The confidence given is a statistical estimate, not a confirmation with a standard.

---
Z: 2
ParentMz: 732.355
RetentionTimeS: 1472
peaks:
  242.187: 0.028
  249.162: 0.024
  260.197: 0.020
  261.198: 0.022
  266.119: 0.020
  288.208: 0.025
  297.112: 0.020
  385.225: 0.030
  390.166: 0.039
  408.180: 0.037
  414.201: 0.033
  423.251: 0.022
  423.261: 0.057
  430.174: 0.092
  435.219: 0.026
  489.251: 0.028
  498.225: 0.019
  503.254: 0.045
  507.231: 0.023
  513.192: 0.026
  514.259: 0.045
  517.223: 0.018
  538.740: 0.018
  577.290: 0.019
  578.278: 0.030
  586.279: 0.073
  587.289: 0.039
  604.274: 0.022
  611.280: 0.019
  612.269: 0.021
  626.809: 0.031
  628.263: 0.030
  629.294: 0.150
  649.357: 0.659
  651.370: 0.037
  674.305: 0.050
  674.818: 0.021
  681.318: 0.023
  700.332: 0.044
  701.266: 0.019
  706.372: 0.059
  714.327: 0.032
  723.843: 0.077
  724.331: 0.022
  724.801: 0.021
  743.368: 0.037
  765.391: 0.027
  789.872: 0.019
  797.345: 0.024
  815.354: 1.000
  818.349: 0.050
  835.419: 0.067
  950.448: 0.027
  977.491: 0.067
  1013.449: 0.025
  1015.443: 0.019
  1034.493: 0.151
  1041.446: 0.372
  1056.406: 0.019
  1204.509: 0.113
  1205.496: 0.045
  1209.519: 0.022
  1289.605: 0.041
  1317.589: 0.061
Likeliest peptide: VREEDADPEYLK
Probability: 0.99
Next best: none
Chemical formula: C63H98N16O24; Theoretical neutral mass: 1462.6940 Da; Bond coverage: 8 of 11; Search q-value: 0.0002
Peak identities: {"260.197": "y2", "423.261": "y3", "649.357": "y5", "835.419": "y7", "950.448": "y8", "385.225": "b3", "514.259": "b4", "629.294": "b5", "700.332": "b6", "815.354": "b7", "408.180": "b7++", "1041.446": "b9", "1204.509": "b10", "1317.589": "b11", "242.187": "y2-H2O", "674.305": "y11-NH3++", "611.280": "b5-H2O", "612.269": "b5-NH3", "797.345": "b7-H2O", "1013.449": "a9", "1289.605": "a11", "723.843": "precursor-NH3++", "390.166": "int(PEY)", "503.254": "int(PEYL)"}

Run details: Species of origin: Adineta vaga. Conditions of this sample: material: whole animal soluble protein extract. Proteolysis was carried out with trypsin. Mass spectrometer: timsTOF Pro.